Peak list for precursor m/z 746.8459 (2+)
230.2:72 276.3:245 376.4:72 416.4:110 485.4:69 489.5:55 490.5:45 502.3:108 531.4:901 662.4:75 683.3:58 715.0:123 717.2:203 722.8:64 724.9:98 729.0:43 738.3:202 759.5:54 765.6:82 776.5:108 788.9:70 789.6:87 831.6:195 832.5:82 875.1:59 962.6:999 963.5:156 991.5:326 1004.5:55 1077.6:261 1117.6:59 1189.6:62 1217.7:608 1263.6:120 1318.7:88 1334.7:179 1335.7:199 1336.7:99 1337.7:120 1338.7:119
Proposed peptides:
  (+229.16)-WDWNC(+57.02)PETR [confident, 99%]
Modifications: a TMT 6/10/11-plex tag on the N-terminus and carbamidomethylation on C5; Precursor mass error: +0.3 ppm; Neutral mass: 1491.677 Da
Fragment annotation: y2 = 276.3 | y4 = 502.3 | y5 = 662.4 | y6 = 776.5 | y7 = 962.6 | y8 = 1077.6 | b1 = 416.4 | b2 = 531.4 | b4 = 831.6 | b5 = 991.5 | b7 = 1217.7 | b8 = 1318.7 | y4-NH3 = 485.4 | y6-NH3 = 759.5 | a7 = 1189.6 | p-H2O++ = 738.3 | b4 13C = 832.5 | y7 13C = 963.5

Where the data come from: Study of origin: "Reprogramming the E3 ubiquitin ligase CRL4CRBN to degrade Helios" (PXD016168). Taxonomy: Homo sapiens. Sample details: run type: fraction series; strain: Jurkat; material: cells; health: T-cell acute lymphoblastic leukemia cell line; time: 4 hours; tmt channels: vehicle (DMSO) x3, ALV1 1 µM, ALV2 1 µM; fraction: 18. Digest: trypsin. MS2 spectra: CID, acquired on Orbitrap Fusion Lumos. Fragment m/z values are accurate only to about 0.5.